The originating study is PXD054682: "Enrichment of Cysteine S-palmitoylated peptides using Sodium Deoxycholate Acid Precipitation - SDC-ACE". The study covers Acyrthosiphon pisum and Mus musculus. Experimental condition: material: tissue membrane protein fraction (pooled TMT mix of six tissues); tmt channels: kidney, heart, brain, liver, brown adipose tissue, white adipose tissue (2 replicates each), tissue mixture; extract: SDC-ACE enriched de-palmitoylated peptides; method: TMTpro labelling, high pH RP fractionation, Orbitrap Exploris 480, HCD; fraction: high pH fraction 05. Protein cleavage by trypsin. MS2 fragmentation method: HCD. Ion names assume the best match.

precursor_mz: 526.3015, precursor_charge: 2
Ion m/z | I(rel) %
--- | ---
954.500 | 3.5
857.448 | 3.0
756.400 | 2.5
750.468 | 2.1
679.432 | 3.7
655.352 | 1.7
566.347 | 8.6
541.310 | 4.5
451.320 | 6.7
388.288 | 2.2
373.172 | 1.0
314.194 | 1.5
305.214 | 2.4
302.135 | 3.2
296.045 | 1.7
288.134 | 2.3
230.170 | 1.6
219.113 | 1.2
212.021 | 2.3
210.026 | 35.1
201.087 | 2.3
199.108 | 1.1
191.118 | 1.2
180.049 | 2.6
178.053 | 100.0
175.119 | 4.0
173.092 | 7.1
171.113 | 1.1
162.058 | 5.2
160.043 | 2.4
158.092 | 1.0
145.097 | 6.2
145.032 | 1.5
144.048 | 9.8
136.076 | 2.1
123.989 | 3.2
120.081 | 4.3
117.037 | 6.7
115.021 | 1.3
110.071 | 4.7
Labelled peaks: a2 145.097 | b2 173.092 | b3 302.135 | intact tag 305.214 | b4 373.172 | y1 451.320 | y2 566.347 | y3 679.432 | y4 750.468
Assignment: TAEALDK[TMTpro]
Chance of being right: 0.75